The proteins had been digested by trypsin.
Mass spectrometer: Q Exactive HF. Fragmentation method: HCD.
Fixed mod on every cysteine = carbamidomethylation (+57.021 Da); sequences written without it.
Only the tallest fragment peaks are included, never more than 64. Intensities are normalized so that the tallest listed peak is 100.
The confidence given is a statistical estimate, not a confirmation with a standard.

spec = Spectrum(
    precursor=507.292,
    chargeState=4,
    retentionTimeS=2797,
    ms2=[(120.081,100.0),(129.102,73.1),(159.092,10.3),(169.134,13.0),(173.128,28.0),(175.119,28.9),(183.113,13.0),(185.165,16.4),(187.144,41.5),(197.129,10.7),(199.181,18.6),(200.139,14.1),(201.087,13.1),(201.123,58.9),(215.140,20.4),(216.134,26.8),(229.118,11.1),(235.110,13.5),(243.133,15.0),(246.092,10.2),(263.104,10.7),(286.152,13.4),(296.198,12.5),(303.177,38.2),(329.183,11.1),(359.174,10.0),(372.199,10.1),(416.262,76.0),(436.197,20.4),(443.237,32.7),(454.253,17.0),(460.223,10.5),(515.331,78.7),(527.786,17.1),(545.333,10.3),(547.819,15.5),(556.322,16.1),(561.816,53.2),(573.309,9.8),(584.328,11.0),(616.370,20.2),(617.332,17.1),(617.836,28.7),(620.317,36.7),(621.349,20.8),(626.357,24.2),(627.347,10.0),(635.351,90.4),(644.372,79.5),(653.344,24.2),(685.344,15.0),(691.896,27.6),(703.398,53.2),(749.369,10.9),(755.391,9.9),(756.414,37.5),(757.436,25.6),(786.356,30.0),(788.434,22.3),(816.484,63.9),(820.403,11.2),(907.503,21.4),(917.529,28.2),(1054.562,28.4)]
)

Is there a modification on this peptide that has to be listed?
None to report.

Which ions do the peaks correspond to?
y1 = 175.119; y2 = 303.177; y3 = 416.262; y4 = 515.331; y5 = 644.372; b2 = 216.134; b10++ = 561.816; b11++ = 635.351; b12++ = 691.896; b13++ = 756.414; y2-NH3 = 286.152; y5-H2O = 626.357; y5-NH3 = 627.347; internal PV-CO = 169.134; internal TL-CO = 187.144; internal PV = 197.129; internal EV-CO = 201.123; internal TL = 215.140; internal EV = 229.118; internal LE = 243.133; imm F = 120.081

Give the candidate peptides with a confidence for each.
SKPVQDRPTLFLEVIQR [0.99]

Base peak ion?
m/z 120.081 represents imm F, namely the immonium ion of phenylalanine.

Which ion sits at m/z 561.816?
The annotation at m/z 561.816 is b10++, which stands for the first 10 residues (SKPVQDRPTL), charge 2+.